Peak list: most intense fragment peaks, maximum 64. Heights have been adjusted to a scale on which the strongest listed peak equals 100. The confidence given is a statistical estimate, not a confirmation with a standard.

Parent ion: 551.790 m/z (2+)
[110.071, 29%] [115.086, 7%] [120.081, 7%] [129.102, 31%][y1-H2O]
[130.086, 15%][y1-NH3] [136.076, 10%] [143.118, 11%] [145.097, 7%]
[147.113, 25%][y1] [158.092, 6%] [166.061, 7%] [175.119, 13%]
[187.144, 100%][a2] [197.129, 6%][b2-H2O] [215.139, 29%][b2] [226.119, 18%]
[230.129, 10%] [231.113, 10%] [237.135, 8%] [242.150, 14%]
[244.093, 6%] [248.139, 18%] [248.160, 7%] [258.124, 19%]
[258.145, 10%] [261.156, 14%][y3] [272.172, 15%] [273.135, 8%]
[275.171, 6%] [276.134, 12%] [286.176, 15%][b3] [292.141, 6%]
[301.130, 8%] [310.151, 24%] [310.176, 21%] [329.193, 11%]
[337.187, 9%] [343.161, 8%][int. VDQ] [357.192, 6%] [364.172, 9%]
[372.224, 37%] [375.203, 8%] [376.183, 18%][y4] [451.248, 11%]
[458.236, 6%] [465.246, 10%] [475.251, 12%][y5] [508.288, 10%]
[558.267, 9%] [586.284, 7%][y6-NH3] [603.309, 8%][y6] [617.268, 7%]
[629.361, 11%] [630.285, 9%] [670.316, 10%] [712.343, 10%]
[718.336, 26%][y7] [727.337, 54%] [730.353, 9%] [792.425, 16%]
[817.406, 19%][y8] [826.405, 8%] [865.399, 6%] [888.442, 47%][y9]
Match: TLAVDQVN[+0.9840]GGK
Confidence: very strong
PTMs: deamidation on N8 | Elemental formula: C46H79N13O18 | Theoretical neutral mass: 1101.5666 Da | Share of listed intensity explained: 40% | Protein: Coiled-coil domain-containing protein 92 (CCDC92, Q53HC0) | Position in protein: 309-319 | Species: Homo sapiens | Residues the ladder does not order: T1-L2

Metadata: organism=Homo sapiens. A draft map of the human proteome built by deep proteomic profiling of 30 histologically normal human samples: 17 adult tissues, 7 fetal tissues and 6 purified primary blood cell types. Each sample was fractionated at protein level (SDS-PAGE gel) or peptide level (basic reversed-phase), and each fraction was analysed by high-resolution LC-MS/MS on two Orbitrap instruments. Experimental condition: clinical group: histologically normal; time: adult; material: frontal cortex; extract: basic reversed-phase peptide fractionation; method: basic reversed-phase fractionation, LTQ Orbitrap Elite; fraction: 17. Digestion enzyme: trypsin. The fragments were produced by HCD.